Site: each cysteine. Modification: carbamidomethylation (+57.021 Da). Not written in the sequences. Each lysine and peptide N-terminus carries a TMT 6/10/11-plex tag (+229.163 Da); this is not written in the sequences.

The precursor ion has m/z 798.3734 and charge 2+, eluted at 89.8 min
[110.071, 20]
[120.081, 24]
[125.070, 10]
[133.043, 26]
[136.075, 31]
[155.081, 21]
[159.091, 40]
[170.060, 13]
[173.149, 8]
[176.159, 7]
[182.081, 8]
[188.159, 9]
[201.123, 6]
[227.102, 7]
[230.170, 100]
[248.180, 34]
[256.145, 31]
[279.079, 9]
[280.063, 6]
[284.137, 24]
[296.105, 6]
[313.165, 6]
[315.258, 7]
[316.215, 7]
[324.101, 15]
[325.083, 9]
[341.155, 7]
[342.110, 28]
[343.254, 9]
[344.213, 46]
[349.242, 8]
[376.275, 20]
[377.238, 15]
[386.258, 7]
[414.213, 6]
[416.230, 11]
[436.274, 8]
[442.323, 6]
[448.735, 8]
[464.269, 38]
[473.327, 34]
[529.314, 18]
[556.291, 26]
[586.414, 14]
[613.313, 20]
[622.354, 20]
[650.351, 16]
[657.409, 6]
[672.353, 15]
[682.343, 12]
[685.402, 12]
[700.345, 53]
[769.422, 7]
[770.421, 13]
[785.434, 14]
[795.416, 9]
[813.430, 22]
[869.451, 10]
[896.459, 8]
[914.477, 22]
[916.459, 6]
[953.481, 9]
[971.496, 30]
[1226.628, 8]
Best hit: NPDGSITGPWCY
How sure: almost certain
Monoisotopic mass: 1594.7289 Da
Error: +2.1 ppm
Share of listed intensity explained: 48%
Bond coverage: 9 of 11
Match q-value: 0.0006
Species: Bos taurus
Order not fixed by the main ion series: P2-D3, P9-W10
Interpreted peaks: intact tag (230.17); b5 (700.35); b1 (344.21); immonium W (159.09); immonium Y (136.08); b8 (971.50); y2 (342.11); b3 (556.29); immonium C(cam) (133.04); b6 (813.43); b7 (914.48); b4 (613.31); y2-H2O (324.10); a5 (672.35); a6 (785.43); b8-H2O (953.48); b6-H2O (795.42); b7-H2O (896.46); y1 (182.08); a1 (316.22)

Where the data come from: The analysed material came from Bos taurus. Recorded for this sample: strain: Holstein; material: blood plasma. Enzyme: trypsin. Spectra from Q Exactive Plus.